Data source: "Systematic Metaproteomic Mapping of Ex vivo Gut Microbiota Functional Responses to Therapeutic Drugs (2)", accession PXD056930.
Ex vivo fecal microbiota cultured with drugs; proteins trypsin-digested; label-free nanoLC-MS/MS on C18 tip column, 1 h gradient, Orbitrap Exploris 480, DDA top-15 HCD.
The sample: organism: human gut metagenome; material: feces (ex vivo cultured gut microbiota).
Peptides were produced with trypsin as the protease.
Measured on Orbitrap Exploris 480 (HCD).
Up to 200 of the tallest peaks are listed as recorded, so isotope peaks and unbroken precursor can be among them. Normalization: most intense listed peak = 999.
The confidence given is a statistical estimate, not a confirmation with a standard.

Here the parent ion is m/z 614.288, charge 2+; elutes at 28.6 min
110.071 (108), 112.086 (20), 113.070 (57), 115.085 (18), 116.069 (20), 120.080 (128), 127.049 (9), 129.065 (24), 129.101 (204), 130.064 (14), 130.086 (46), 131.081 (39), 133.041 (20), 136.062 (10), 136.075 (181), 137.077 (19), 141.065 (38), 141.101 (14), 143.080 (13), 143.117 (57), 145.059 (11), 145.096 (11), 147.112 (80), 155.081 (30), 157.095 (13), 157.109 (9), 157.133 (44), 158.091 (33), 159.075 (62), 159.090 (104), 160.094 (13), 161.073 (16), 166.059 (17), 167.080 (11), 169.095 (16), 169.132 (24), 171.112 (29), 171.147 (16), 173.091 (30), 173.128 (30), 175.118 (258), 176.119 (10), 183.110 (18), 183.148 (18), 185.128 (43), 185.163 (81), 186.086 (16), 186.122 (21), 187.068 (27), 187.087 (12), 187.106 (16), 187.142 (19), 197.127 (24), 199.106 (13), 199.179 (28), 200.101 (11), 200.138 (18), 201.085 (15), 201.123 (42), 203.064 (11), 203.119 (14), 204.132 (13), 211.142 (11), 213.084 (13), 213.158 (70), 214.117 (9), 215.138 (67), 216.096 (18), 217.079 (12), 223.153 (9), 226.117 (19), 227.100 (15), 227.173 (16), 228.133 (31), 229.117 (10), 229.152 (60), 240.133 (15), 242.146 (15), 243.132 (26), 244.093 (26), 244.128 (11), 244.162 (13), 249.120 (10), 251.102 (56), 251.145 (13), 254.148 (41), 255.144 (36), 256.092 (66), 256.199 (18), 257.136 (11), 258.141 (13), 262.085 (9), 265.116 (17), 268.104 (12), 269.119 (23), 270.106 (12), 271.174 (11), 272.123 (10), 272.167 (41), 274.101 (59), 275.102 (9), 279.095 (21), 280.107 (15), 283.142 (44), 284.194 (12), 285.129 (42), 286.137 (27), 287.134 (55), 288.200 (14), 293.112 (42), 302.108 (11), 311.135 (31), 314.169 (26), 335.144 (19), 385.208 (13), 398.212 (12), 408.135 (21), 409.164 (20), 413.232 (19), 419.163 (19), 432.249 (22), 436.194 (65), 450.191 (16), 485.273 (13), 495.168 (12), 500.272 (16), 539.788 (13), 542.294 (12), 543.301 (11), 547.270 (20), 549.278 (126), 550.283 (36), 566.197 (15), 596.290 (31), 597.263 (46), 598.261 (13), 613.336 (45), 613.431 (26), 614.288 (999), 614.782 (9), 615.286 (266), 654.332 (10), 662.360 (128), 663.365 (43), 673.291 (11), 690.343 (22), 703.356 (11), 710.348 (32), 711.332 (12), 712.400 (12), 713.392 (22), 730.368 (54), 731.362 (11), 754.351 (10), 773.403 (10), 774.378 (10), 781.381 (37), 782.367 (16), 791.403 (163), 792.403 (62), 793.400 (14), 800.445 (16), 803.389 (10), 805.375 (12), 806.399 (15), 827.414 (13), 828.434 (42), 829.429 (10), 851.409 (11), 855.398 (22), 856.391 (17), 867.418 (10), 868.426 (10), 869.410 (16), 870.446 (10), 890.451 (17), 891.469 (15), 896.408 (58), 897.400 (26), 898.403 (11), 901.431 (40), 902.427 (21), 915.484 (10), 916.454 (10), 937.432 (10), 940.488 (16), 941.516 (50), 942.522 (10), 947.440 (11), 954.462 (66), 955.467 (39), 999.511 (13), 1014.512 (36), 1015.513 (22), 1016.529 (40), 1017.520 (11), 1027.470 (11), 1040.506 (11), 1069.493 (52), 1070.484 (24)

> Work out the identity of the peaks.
[(175.12, "y1+"), (136.08, "imm. Y"), (791.40, "y6+"), (662.36, "y5+"), (549.28, "y4+"), (954.46, "y7+"), (256.09, "b3-H2O+"), (436.19, "y3+"), (159.08, "b2+"), (792.40, "y6+ isotope"), (274.10, "b3+"), (1069.49, "y8+"), (663.37, "y5+ isotope"), (131.08, "a2+"), (955.47, "y7+ isotope"), (141.07, "b2-H2O+"), (550.28, "y4+ isotope"), (158.09, "y1-NH3+"), (408.14, "int(DYE)"), (133.04, "imm. C(cam)"), (112.09, "imm. R-NH3"), (335.14, "y2+"), (419.16, "y3-NH3+"), (137.08, "imm. Y isotope"), (566.20, "b5+"), (793.40, "y6+ 2nd isotope"), (495.17, "int(SDYE)"), (176.12, "y1+ isotope"), (774.38, "y6-NH3+"), (937.43, "y7-NH3+"), (275.10, "b3+ isotope"), (157.11, "y1-H2O+")]

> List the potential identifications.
{"ASDYEILTC(cam)R": "99%"}

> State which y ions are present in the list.
y1, y2, y3, y4, y5, y6, y7 and y8.

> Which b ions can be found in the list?
b2, b3 and b5.

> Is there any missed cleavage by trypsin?
No missed sites.